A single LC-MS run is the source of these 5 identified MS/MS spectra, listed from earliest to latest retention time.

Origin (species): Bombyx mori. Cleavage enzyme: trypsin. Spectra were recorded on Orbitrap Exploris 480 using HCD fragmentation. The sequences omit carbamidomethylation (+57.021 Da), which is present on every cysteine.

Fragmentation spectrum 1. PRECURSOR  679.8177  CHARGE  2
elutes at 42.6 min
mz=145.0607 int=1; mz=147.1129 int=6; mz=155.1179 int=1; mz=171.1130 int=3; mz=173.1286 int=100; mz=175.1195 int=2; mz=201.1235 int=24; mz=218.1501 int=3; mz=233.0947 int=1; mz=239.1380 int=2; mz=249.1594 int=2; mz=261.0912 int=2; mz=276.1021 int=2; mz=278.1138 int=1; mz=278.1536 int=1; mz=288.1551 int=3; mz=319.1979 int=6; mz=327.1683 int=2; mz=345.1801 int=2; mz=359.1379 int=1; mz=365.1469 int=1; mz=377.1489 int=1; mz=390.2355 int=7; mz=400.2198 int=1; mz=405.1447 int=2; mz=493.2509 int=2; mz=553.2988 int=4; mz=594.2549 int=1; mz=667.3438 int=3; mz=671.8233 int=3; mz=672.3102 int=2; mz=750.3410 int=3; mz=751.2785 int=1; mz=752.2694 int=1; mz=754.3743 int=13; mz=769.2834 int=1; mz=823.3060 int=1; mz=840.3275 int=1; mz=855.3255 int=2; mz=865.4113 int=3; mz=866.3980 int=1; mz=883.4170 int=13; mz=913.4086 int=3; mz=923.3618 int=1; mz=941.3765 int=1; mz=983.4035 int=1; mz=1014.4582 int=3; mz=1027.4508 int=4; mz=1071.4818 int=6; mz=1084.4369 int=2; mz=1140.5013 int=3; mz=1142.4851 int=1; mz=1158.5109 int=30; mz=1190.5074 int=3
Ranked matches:
1. TVSGMESNYATAK (confidence 0.99)
Molecular formula: C56H91N15O22S
Bond coverage: 11 of 12
Species: Bombyx mori
Identified fragments:
a2 173.1286
y11 1158.5109
b2 201.1235
y7 754.3743
y8 883.4170
y4 390.2355
y3 319.1979
y10 1071.4818
y1 147.1129
y5 553.2988
y2 218.1501
y6 667.3438
b3 288.1551
y9 1014.4582
y11-H2O 1140.5013
y8-H2O 865.4113
b4-H2O 327.1683
internal SGM 276.1021
internal ME 261.0912
internal SGME 405.1447
b4 345.1801
y8-NH3 866.3980
internal ME-CO 233.0947
internal SG 145.0607
internal NY 278.1138
internal SNY 365.1469

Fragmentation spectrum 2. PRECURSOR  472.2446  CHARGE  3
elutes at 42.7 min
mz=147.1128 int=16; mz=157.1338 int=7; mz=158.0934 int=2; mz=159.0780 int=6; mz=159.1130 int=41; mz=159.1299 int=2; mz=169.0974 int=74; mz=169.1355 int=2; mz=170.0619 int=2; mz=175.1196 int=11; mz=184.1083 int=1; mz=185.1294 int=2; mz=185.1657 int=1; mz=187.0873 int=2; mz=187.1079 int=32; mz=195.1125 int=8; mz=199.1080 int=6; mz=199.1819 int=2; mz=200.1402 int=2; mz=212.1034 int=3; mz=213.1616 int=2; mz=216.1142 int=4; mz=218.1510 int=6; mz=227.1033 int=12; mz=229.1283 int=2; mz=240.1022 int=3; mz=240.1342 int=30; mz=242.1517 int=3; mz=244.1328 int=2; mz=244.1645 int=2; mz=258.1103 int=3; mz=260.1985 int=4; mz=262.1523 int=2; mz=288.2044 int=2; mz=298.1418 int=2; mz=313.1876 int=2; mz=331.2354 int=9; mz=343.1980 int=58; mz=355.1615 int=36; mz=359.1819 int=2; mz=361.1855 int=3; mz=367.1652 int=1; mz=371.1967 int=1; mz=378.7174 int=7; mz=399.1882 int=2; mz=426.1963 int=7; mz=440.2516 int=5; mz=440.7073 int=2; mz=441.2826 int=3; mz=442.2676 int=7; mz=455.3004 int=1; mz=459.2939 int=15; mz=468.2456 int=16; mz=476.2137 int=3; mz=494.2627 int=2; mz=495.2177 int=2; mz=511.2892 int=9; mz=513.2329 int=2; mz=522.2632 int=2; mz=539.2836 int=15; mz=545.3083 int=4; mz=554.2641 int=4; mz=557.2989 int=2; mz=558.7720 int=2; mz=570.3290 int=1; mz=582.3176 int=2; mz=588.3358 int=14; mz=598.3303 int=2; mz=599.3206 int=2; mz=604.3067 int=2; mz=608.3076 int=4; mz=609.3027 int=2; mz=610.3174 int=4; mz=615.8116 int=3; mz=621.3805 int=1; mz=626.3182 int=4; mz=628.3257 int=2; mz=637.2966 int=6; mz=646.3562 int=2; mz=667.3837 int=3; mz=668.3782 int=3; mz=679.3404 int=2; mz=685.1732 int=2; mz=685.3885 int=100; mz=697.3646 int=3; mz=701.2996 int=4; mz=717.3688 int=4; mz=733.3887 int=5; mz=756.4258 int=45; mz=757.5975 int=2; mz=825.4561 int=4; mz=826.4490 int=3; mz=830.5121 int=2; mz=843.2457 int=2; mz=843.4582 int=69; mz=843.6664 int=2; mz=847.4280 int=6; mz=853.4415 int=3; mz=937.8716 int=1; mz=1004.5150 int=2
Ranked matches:
1. ALPEGTEIKDGER (confidence 0.90)
Molecular formula: C59H99N17O23
Bond coverage: 7 of 12
Identified fragments:
b5 468.2456
y1 175.1196
a2 157.1338
a5 440.2516
y3 361.1855
y11^2 615.8116
y4 476.2137
y1-NH3 158.0934
b2 185.1294
y9 1004.5150
y5 604.3067
y10-NH3^2 558.7720
Likely interfering peptide: VSAPEQLAK [z=2] - y1 147.1128, b2 187.1079, y2 218.1510, y3 331.2354, y4 459.2939, y5 588.3358, y6 685.3885, y7 756.4258, y8 843.4582

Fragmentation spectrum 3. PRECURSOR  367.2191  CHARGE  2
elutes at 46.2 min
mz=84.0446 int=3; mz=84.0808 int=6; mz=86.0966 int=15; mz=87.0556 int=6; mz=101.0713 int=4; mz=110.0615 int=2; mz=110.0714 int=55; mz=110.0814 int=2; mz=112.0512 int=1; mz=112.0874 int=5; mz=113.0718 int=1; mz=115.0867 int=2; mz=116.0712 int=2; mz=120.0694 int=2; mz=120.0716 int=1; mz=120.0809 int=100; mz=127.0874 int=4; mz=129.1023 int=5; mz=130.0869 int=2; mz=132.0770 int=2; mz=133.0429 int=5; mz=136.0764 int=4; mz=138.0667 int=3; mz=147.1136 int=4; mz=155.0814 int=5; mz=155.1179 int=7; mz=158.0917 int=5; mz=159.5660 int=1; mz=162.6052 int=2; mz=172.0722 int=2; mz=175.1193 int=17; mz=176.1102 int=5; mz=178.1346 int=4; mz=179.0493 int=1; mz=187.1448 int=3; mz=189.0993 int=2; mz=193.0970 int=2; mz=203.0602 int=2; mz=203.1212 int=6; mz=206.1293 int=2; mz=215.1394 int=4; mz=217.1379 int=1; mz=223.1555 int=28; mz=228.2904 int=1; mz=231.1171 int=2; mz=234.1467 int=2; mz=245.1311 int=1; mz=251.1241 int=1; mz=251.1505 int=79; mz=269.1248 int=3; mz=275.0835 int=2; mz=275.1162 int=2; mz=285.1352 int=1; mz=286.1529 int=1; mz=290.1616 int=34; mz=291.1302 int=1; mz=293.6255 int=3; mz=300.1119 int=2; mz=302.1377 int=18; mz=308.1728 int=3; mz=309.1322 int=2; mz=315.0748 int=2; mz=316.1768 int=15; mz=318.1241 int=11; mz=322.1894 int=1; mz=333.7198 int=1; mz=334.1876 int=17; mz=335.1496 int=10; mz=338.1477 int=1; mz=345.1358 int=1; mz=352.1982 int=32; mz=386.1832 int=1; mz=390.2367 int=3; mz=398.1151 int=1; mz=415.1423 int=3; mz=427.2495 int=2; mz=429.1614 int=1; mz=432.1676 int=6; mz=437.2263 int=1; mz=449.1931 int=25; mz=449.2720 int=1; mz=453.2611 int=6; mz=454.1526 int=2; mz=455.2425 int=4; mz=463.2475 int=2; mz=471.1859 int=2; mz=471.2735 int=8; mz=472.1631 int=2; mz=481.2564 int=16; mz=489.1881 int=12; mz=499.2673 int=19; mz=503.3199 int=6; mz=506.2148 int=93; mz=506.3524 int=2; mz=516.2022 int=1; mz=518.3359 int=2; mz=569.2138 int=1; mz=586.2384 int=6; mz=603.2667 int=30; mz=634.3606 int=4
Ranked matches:
1. VMLVGSK (confidence 0.90)
Molecular formula: C32H60N8O9S
Bond coverage: 5 of 6
Species: Bombyx mori
Identified fragments:
immonium L/I 86.0966
a2 203.1212
y5 503.3199
immonium K-NH3 84.0808
y1-H2O 129.1023
y6 634.3606
y1 147.1136
y4 390.2367
y2 234.1467
b2 231.1171
y1-NH3 130.0869
Likely interfering peptide: HLTFPGNCR [z=3] - y1 175.1193, b2 251.1505, y2 335.1496, b3 352.1982, y3 449.1931, b4 499.2673, y4 506.2148, y5 603.2667

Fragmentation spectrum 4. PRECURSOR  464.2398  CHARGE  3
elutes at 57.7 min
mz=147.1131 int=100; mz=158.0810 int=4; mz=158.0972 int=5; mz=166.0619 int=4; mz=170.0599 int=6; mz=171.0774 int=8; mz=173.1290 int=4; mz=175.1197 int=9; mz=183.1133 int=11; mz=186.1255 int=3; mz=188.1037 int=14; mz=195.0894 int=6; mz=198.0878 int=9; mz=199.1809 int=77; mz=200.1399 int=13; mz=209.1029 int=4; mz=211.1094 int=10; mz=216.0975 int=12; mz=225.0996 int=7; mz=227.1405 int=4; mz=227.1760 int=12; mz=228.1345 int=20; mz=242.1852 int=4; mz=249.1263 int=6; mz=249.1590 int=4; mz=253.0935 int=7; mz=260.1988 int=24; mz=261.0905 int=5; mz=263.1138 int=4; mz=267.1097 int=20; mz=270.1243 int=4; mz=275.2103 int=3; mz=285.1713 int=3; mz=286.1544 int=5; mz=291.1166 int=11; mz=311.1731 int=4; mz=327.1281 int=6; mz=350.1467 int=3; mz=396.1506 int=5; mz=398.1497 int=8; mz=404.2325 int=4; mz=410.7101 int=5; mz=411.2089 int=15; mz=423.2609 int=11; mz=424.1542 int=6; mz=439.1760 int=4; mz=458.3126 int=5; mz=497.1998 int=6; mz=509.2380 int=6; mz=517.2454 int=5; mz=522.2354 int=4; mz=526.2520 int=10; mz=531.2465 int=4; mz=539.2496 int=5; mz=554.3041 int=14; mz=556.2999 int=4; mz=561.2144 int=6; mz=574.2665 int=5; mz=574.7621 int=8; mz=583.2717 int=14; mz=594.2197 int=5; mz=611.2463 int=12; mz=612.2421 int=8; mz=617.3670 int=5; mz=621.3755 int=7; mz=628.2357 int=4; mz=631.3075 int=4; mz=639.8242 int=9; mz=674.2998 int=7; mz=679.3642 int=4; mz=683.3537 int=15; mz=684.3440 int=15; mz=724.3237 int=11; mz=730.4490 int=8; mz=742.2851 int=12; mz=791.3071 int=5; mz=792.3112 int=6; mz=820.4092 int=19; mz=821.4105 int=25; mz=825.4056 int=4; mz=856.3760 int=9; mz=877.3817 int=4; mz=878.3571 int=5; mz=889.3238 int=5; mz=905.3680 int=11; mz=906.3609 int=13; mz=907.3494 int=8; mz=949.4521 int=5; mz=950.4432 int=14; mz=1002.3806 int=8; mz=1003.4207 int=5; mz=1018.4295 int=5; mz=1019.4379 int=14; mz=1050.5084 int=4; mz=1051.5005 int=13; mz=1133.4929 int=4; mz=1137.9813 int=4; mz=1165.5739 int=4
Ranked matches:
1. ILNTEHEMYLK (confidence 0.99)
Molecular formula: C62H99N15O19S
Bond coverage: 9 of 10
Identified fragments:
y1 147.1131
a2 199.1809
y2 260.1988
y6 820.4092
y5 683.3537
b8-H2O 950.4432
y4 554.3041
b2 227.1760
y3 423.2609
internal HEM 398.1497
internal HEMY 561.2144
internal EMY 424.1542
internal TEHE 497.1998
y9-NH3^2 574.2665
y7 949.4521
y6^2 410.7101
y8-NH3^2 517.2454
y8 1050.5084

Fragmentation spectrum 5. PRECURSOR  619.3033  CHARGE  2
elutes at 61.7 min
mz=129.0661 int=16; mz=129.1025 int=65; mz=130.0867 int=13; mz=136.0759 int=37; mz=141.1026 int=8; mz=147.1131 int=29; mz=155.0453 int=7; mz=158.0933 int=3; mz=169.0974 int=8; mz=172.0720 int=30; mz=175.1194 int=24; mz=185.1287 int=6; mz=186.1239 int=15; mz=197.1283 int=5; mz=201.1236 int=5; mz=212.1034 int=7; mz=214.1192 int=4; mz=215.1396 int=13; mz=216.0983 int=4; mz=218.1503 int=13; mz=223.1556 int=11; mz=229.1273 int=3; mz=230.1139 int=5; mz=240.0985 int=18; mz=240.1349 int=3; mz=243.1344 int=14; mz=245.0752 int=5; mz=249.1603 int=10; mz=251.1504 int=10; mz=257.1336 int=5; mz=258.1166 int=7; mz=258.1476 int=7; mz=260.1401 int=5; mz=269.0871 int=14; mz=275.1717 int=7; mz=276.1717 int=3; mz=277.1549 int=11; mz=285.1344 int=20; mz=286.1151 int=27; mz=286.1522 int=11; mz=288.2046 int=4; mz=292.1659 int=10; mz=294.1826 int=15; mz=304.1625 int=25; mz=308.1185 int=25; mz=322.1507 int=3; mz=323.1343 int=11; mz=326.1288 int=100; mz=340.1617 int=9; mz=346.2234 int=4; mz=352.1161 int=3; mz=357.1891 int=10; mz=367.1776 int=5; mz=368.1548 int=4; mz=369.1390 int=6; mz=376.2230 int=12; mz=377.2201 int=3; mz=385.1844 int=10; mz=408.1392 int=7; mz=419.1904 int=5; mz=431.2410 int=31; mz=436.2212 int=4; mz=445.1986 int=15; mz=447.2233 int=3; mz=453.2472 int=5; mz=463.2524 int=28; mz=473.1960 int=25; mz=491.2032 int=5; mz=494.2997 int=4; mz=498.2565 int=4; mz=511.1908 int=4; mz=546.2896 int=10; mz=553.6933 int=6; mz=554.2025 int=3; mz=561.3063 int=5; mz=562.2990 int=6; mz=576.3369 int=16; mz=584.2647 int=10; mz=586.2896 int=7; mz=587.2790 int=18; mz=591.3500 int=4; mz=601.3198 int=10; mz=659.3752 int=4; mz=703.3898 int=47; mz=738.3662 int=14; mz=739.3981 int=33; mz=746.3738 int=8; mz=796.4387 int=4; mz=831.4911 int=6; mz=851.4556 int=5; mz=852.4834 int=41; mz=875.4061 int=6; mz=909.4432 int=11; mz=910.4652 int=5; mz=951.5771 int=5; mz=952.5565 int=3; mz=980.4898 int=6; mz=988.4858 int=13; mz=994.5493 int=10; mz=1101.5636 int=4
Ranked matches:
1. EQEIDEYIAK (confidence 0.90)
Molecular formula: C54H84N12O21
Bond coverage: 6 of 9
Identified fragments:
y1-H2O 129.1025
immonium Y 136.0759
y1 147.1131
b2-H2O 240.0985
y6 738.3662
y1-NH3 130.0867
y2 218.1503
b3-H2O 369.1390
y8 980.4898
y2-NH3 201.1236
a2 230.1139
y7 851.4556
y4 494.2997